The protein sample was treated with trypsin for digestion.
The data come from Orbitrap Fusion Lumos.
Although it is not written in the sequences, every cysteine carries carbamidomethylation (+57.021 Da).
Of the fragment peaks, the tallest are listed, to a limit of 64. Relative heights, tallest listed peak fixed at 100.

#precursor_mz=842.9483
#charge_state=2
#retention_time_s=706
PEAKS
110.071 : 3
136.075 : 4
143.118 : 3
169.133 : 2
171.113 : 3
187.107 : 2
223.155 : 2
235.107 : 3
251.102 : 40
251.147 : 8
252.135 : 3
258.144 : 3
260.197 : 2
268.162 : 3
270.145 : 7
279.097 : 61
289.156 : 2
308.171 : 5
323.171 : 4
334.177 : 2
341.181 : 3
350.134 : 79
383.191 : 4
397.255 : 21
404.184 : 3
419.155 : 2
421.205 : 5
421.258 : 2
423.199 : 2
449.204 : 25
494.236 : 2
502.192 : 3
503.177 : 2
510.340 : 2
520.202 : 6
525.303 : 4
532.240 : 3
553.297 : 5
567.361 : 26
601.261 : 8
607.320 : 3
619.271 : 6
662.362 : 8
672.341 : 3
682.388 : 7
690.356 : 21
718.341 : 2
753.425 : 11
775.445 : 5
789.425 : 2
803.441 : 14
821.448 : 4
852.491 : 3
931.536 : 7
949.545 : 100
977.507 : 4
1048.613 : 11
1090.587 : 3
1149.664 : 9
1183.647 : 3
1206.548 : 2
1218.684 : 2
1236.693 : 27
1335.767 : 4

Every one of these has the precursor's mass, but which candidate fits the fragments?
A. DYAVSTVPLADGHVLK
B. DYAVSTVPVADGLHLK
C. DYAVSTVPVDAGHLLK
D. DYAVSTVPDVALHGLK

DYAVSTVPVADGLHLK, listed as B.

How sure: firm
Assigned peaks:
imm(H): 110.071
imm(Y): 136.075
int. AV-CO: 143.118
int. AV: 171.113
int. VS: 187.107
int. YA: 235.107
a2: 251.102
int. AVS: 258.144
y2: 260.197
b2: 279.097
int. GLH: 308.171
int. YAV: 334.177
b3: 350.134
int. PVAD: 383.191
y3: 397.255
a4: 421.205
int. GLHL: 421.258
int. DGLH: 423.199
b4: 449.204
y4: 510.340
int. PVADGL: 553.297
y5: 567.361
b6-H2O: 619.271
y6: 682.388
b7-H2O: 718.341
y7: 753.425
y8: 852.491
y9-H2O: 931.536
y9: 949.545
y10: 1048.613
y11: 1149.664
y12-H2O: 1218.684
y12: 1236.693
y13: 1335.767